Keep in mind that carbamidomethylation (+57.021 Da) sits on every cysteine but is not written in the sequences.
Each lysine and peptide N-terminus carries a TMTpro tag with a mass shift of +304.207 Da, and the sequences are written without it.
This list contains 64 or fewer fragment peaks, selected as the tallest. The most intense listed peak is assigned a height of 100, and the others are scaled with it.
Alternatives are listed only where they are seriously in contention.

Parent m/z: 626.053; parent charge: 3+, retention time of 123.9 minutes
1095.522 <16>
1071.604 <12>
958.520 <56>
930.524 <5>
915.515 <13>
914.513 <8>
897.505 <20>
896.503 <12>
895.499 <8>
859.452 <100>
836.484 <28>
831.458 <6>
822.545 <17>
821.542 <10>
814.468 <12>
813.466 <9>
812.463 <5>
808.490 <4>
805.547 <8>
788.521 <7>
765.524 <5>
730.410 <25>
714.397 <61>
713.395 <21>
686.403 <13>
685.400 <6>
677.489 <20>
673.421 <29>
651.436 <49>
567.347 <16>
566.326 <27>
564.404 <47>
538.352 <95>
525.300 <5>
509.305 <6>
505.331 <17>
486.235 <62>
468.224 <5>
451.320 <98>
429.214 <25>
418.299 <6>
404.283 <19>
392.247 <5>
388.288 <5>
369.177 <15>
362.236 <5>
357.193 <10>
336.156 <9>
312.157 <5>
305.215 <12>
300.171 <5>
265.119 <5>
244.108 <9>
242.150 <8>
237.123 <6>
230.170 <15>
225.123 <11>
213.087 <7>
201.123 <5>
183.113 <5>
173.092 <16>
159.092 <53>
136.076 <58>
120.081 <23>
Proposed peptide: VYYEVIQLIK
Confidence in the match: 0.99
Modifications: only the fixed ones | Chemical formula: C78[13C]14H148N14[15N]4O22 | Calculated mass: 1875.1367 Da | Share of listed intensity explained: 37% | Bond coverage: 9 of 9 | Organism: Mus musculus
Fragment annotation:
1095.522 <16> (unassigned)
1071.604 <12> (b6)
958.520 <56> (b5)
930.524 <5> (a5)
915.515 <13> (unassigned)
914.513 <8> (unassigned)
897.505 <20> (unassigned)
896.503 <12> (unassigned)
895.499 <8> (unassigned)
859.452 <100> (b4)
836.484 <28> (unassigned)
831.458 <6> (a4)
822.545 <17> (unassigned)
821.542 <10> (unassigned)
814.468 <12> (unassigned)
813.466 <9> (unassigned)
812.463 <5> (unassigned)
808.490 <4> (unassigned)
805.547 <8> (y4)
788.521 <7> (y4-NH3)
765.524 <5> (unassigned)
730.410 <25> (b3)
714.397 <61> (unassigned)
713.395 <21> (unassigned)
686.403 <13> (unassigned)
685.400 <6> (unassigned)
677.489 <20> (y3)
673.421 <29> (unassigned)
651.436 <49> (unassigned)
567.347 <16> (b2)
566.326 <27> (unassigned)
564.404 <47> (y2)
538.352 <95> (unassigned)
525.300 <5> (unassigned)
509.305 <6> (unassigned)
505.331 <17> (unassigned)
486.235 <62> (unassigned)
468.224 <5> (unassigned)
451.320 <98> (y1)
429.214 <25> (unassigned)
418.299 <6> (unassigned)
404.283 <19> (b1)
392.247 <5> (unassigned)
388.288 <5> (unassigned)
369.177 <15> (unassigned)
362.236 <5> (unassigned)
357.193 <10> (unassigned)
336.156 <9> (unassigned)
312.157 <5> (unassigned)
305.215 <12> (whole tag)
300.171 <5> (unassigned)
265.119 <5> (unassigned)
244.108 <9> (unassigned)
242.150 <8> (unassigned)
237.123 <6> (unassigned)
230.170 <15> (unassigned)
225.123 <11> (unassigned)
213.087 <7> (unassigned)
201.123 <5> (unassigned)
183.113 <5> (unassigned)
173.092 <16> (unassigned)
159.092 <53> (unassigned)
136.076 <58> (imm Y)
120.081 <23> (unassigned)

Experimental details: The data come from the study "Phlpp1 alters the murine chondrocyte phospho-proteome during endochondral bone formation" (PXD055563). Sample origin: Mus musculus. Recorded for this sample: material: chondrocytes; extract: total protein (unenriched); fraction: 07. The peptides come from proteins digested with trypsin. For these measurements the instrument was Orbitrap Fusion Lumos.